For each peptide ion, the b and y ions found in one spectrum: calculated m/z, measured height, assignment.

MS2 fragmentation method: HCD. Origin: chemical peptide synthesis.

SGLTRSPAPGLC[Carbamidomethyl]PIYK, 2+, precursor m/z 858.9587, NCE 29
(147.113 20) = y1
(258.145 6) = b3
(310.176 75) = y2
(423.260 3) = y3
(462.749 5) = b10^2
(515.294 14) = b5
(519.291 13) = b11^2
(520.313 84) = y4
(599.306 38) = b12^2
(602.326 23) = b6
(647.832 12) = b13^2
(680.344 22) = y5
(704.374 13) = b14^2
(730.390 3) = y13^2
(770.416 77) = b8
(785.906 8) = b15^2
(850.449 28) = y7
(924.490 13) = b10
(947.502 41) = y8
(1037.574 59) = b11
(1115.592 17) = y10
(1197.604 100) = b12
(1202.624 8) = y11
(1407.741 43) = b14
(1570.805 15) = b15

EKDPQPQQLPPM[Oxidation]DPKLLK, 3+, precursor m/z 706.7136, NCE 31
(147.113 17) = y1
(258.145 8) = b2
(260.197 7) = y2
(373.172 19) = b3
(373.281 5) = y3
(412.201 8) = b7^2
(476.230 19) = b8^2
(479.276 15) = y8^2
(527.802 90) = y9^2
(532.772 6) = b9^2
(598.283 21) = b5
(598.429 52) = y5
(695.336 5) = b6
(760.929 13) = y13^2
(823.394 13) = b7
(873.485 6) = y15^2
(951.453 19) = b8
(957.544 28) = y8
(1054.597 100) = y9
(1064.537 18) = b9

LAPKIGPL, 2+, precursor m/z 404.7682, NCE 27
(132.102 1) = y1
(185.128 23) = b2
(229.155 5) = y2
(286.176 2) = y3
(312.708 100) = y6^2
(348.226 2) = y7^2
(399.260 6) = y4
(410.276 1) = b4
(523.360 1) = b5
(527.355 6) = y5
(580.382 1) = b6
(624.408 75) = y6
(677.434 1) = b7
(695.445 6) = y7

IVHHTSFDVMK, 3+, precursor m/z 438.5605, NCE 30
(147.113 91) = y1
(213.160 29) = b2
(278.153 70) = y2
(294.666 3) = b5^2
(338.182 3) = b6^2
(350.219 21) = b3
(377.222 41) = y3
(469.230 38) = b8^2
(482.731 59) = y8^2
(487.278 10) = b4
(492.249 26) = y4
(551.261 100) = y9^2
(588.325 2) = b5
(600.795 49) = y10^2
(639.317 29) = y5
(675.357 8) = b6
(726.349 42) = y6
(827.397 75) = y7
(937.453 30) = b8
(964.456 93) = y8

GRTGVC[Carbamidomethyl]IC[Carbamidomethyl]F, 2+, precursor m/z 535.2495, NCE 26
(166.086 91) = y1
(214.130 3) = b2
(316.153 12) = b6^2
(326.117 69) = y2
(372.695 22) = b7^2
(439.201 11) = y3
(452.710 20) = b8^2
(471.267 12) = b5
(599.232 6) = y4
(631.298 31) = b6
(744.382 100) = b7
(904.413 42) = b8